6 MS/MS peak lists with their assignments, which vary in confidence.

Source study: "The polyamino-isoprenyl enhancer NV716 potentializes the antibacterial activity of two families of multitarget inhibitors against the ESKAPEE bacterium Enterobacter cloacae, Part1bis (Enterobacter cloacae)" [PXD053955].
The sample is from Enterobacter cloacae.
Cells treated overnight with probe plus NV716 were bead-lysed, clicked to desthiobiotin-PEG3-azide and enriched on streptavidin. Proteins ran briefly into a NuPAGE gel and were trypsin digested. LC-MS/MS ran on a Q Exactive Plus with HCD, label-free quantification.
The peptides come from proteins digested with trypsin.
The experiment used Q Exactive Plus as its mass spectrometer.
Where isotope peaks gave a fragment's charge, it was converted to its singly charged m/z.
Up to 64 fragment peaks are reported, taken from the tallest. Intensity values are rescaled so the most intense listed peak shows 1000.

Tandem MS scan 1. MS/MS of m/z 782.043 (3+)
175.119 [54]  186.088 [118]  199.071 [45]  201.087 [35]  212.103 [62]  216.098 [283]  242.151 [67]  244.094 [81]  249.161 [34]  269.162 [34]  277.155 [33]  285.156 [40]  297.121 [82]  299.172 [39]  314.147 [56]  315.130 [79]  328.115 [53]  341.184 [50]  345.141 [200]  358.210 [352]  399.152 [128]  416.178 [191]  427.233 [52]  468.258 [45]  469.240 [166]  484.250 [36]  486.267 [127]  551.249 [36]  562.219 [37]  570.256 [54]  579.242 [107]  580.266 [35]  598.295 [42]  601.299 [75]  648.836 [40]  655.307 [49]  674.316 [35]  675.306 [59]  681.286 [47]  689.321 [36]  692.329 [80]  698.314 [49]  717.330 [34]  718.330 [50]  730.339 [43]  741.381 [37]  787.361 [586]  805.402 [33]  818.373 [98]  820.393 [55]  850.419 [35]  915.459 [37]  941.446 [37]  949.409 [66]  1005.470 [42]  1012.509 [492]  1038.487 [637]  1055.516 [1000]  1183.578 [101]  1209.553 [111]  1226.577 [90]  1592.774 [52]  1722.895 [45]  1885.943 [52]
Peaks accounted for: {"y3 +PNK": 358.210, "y4 +Q": 486.267, "y5 +D": 601.299, "y6 +E": 730.339, "y7 +G": 787.361, "y9 +PK[+43.0058]": 1055.516, "y11 +GN": 1226.577, "b2 +TN": 216.098, "b3 +E": 345.141, "b4 +A": 416.178, "b5 +Y": 579.242, "b6 +L": 692.329, "b7 +Q": 820.393, "b9 +GQ": 1005.470, "y3-17": 341.184, "y4-18": 468.258, "y4-17": 469.240, "y9-17": 1038.487, "y11-17": 1209.553, "b2-17": 199.071, "b3-17": 328.115, "b4-17": 399.152, "b5-17": 562.219, "b6-18": 674.316, "b6-17": 675.306, "a5": 551.249, "internal QG": 186.088, "internal EA": 201.087, "internal NP": 212.103, "internal LQ": 242.151, "internal NE": 244.094, "internal YL-28": 249.161, "internal PK[+43.0058]": 269.162, "internal YL": 277.155, "internal LGN": 285.156, "internal NEA-18": 297.121, "internal LQG": 299.172, "internal QGQ": 314.147, "internal NEA": 315.130, "internal LQGQ": 427.233, "internal PK[+43.0058]GED": 570.256, "internal PK[+43.0058]GEDQ": 698.314}
Proposed peptides:
  TNEAYLQGQLGNPK[+43.0058]GEDQPNK (prob. 90%)
Calculated mass: 2343.1091 Da; Explained intensity: 79%; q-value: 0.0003

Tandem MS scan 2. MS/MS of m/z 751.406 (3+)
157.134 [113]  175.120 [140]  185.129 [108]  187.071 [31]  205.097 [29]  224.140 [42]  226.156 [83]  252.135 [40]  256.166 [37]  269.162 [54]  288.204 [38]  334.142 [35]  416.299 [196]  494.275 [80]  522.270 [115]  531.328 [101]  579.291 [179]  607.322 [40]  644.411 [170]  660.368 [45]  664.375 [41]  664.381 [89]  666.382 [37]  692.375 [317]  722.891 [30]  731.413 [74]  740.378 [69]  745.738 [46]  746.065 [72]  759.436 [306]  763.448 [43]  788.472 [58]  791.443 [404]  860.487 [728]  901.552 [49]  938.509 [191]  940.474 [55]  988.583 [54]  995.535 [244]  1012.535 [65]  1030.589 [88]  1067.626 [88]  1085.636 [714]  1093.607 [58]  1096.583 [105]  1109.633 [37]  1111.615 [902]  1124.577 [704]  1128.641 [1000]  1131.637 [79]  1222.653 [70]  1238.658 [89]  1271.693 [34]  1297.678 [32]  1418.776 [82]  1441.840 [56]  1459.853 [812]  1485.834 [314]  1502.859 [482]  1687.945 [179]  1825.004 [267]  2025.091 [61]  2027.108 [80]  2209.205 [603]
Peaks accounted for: {"y1 +R": 175.120, "y2 +I": 288.204, "y3 +K": 416.299, "y4 +D": 531.328, "y5 +I": 644.411, "y6 +D": 759.436, "y7 +T": 860.487, "y9 +PK[+43.0058]": 1128.641, "b2 +AL": 185.129, "b3 +A": 256.166, "b5 +EH": 522.270, "b6 +G": 579.291, "b7 +I": 692.375, "b8 +V": 791.443, "b9 +F": 938.509, "b10 +G": 995.535, "b11 +E": 1124.577, "y9-17": 1111.615, "y11-17": 1297.678, "a2": 157.134, "a5": 494.275, "a7": 664.381, "a8": 763.448, "a11": 1096.583, "p-17^3": 745.738, "internal GE": 187.071, "internal FG": 205.097, "internal PK[+43.0058]": 269.162, "internal FGE": 334.142}
Proposed peptides:
  ALAEHGIVFGEPK[+43.0058]TDIDKIR (prob. 85%)
Calculated mass: 2251.1961 Da; Explained intensity: 56%; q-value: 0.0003

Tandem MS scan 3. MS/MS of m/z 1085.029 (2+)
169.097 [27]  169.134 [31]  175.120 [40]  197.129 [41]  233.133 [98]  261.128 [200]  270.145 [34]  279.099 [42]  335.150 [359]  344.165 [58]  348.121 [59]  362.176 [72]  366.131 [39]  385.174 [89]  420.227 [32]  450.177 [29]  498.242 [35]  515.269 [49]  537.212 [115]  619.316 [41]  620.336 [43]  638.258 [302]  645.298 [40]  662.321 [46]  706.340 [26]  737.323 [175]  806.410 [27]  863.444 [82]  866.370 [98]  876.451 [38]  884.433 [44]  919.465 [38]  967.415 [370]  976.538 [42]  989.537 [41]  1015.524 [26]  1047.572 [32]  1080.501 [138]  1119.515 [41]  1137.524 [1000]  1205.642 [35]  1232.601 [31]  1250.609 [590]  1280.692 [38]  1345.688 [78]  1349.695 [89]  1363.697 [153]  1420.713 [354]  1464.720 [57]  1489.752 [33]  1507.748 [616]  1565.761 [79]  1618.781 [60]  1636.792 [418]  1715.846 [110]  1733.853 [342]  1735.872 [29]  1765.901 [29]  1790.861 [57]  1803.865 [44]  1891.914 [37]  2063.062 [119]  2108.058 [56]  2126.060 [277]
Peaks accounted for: nothing assigned
Proposed peptides: no reliable match

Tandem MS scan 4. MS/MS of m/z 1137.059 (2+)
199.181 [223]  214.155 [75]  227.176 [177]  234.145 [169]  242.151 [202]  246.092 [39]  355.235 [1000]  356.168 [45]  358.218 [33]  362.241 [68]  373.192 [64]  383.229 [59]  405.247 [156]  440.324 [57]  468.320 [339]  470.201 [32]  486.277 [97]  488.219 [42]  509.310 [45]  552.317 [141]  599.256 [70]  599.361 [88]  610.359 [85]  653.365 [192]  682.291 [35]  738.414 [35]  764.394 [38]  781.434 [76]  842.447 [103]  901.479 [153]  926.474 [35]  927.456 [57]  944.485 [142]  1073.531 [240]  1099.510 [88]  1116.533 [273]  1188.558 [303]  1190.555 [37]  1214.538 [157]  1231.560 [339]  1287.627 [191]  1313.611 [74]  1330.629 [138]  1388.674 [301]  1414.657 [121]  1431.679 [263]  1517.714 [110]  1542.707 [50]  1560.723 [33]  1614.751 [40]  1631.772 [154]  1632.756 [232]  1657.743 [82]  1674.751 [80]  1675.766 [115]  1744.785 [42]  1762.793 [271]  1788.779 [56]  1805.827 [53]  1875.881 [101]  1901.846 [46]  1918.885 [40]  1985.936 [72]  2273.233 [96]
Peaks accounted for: {"y2 +SK": 234.145, "y3 +K[+43.0058]": 405.247, "y4 +F": 552.317, "y5 +T": 653.365, "y7 +YQ": 944.485, "y9 +GD": 1116.533, "y10 +D": 1231.560, "y11 +V": 1330.629, "y12 +T": 1431.679, "y13 +E": 1560.723, "y14 +N": 1674.751, "y16 +LM": 1918.885, "b2 +LI": 227.176, "b3 +Q": 355.235, "b4 +L": 468.320, "b5 +M": 599.361, "b7 +NE": 842.447, "y6-17": 764.394, "y7-17": 927.456, "y9-17": 1099.510, "y10-17": 1214.538, "y11-17": 1313.611, "y12-17": 1414.657, "y13-18": 1542.707, "y14-17": 1657.743, "y15-17": 1788.779, "b8-17": 926.474, "a2": 199.181, "a4": 440.324, "internal IQ-28": 214.155, "internal IQ": 242.151, "internal MN": 246.092, "internal QLM": 373.192, "internal IQLM": 486.277, "internal LMNE": 488.219, "y14+i": 1675.766}
Proposed peptides:
  LIQLMNETVDGDYQTFK[+43.0058]SK (prob. 80%)

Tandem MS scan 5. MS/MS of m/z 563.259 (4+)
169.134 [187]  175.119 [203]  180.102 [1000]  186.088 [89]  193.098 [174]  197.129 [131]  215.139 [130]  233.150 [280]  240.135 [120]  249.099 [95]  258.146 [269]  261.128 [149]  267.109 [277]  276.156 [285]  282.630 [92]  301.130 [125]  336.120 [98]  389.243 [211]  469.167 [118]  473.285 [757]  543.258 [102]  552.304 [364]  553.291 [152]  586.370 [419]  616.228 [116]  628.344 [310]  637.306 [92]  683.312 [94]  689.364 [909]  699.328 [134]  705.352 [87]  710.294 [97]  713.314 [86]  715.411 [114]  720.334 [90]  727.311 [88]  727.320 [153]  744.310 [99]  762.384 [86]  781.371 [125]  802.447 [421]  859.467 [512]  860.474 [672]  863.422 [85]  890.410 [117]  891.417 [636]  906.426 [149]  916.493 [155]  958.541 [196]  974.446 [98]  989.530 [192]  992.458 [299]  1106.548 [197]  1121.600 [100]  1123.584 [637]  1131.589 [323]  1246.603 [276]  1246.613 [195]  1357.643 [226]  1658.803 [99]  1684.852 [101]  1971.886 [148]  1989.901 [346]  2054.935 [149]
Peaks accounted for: {"y2 +EK": 276.156, "y3 +L": 389.243, "y4 +Y": 552.304, "y5 +H": 689.364, "y6 +I": 802.447, "y7 +N": 916.493, "y10 +GGT": 1131.589, "y11 +N[+0.9840]": 1246.603, "y14 +HFQ": 1658.803, "y17 +SDE": 1989.901, "b2 +IM[+15.9949]": 261.128, "y2-18": 258.146, "y12-17": 1357.643, "y17-18": 1971.886, "b2-64": 197.129, "internal SDEH": 469.167, "internal HYLE": 543.258}
Proposed peptides:
  IM[+15.9949]SDEHFQN[+0.9840]GGTNIHYLEK (prob. 98%)
Calculated mass: 2249.0059 Da; Explained intensity: 31%; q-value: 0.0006

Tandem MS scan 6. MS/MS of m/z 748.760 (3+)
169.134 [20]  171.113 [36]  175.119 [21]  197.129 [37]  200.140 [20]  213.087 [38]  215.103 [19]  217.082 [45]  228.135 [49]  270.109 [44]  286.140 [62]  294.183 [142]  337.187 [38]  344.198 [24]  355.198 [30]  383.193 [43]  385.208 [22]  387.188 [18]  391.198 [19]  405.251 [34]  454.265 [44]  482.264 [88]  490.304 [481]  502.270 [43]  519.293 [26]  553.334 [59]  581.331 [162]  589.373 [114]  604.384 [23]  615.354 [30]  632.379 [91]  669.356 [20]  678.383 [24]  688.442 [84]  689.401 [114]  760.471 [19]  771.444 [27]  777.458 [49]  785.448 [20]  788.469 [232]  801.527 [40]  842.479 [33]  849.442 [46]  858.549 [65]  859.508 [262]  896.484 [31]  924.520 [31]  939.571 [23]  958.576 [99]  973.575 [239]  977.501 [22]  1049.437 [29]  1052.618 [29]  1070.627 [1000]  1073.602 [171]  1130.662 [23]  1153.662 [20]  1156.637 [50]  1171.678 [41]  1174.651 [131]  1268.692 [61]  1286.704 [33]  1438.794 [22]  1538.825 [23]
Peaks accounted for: {"y2 +FK": 294.183, "y3^2 +V": 197.129, "y4 +P": 490.304, "y5 +V": 589.373, "y6 +V": 688.442, "y7 +L": 801.527, "y8 +G": 858.549, "y9 +N[+0.9840]": 973.575, "y10 +P": 1070.627, "y11 +T": 1171.678, "y12 +D": 1286.704, "b3 +KYI": 405.251, "b4 +N": 519.293, "b5 +I": 632.379, "b6 +G": 689.401, "b7 +V": 788.469, "b8 +A": 859.508, "b9 +V": 958.576, "b10 +D": 1073.602, "b11 +T": 1174.651, "y11-18": 1153.662, "y12-18": 1268.692, "y14-18": 1438.794, "b4-17": 502.270, "b5-17": 615.354, "b7-17": 771.444, "b8-17": 842.479, "b11-18": 1156.637, "b15-18": 1538.825, "a5": 604.384, "a7": 760.471, "internal IG": 171.113, "internal IN-28": 200.140, "internal PN[+0.9840]": 213.087, "internal VD": 215.103, "internal DT": 217.082, "internal IN": 228.135, "internal PN[+0.9840]G": 270.109, "internal AVD": 286.140, "internal PVF": 344.198, "internal PN[+0.9840]GL": 383.193, "internal VAVD": 385.208, "internal AVDT": 387.188, "internal YIN": 391.198, "internal PN[+0.9840]GLV": 482.264, "internal PN[+0.9840]GLVV": 581.331}
Proposed peptides:
  KYINIGVAVDTPN[+0.9840]GLVVPVFK (prob. 99%)
Calculated mass: 2243.2566 Da; Explained intensity: 89%; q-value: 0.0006